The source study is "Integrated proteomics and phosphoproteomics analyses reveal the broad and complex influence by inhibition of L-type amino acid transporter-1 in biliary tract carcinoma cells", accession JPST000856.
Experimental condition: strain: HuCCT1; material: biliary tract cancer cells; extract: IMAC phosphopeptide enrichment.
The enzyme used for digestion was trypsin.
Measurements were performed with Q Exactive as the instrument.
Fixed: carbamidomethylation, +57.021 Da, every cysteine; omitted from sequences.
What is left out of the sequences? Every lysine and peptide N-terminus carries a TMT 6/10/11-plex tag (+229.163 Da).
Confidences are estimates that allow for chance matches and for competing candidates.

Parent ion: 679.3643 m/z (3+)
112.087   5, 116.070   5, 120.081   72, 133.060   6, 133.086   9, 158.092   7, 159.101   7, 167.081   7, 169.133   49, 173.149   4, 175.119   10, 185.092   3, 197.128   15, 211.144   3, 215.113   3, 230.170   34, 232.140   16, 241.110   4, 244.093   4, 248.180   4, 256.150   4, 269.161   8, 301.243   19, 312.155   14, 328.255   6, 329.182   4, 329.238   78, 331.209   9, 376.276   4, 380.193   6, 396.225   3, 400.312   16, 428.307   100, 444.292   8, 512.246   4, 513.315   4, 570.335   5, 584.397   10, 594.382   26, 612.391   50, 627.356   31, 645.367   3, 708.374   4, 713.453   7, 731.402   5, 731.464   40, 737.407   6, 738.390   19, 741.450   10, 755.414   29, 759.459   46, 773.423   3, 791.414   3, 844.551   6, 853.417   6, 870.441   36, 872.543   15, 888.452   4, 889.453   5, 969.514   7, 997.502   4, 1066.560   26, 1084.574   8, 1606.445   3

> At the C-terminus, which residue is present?
R, arginine.

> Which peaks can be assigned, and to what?
112.087  immonium R-NH3
120.081  immonium F
158.092  y1-NH3
167.081  PS-H2O internal
169.133  VP-CO internal
175.119  y1
185.092  PS internal
197.128  VP internal
211.144  LP internal
215.113  y2-NH3
230.170  cleaved tag
232.140  y2
244.093  DQ internal
301.243  a1
312.155  PVD internal
329.238  b1
331.209  y3
400.312  a2
428.307  b2
444.292  y4
513.315  y5-H3PO4
570.335  y6-H3PO4
584.397  a4
594.382  b4-H2O
612.391  b4
627.356  y7-H3PO4
731.464  a5
741.450  b5-H2O
755.414  y8-H3PO4
759.459  b5
844.551  a6
870.441  y9-H3PO4
872.543  b6
969.514  y10-H3PO4
1066.560  y11-H3PO4

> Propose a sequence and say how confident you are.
{"VVPSFLPVDQGGS(ph)LVGR": "99%"}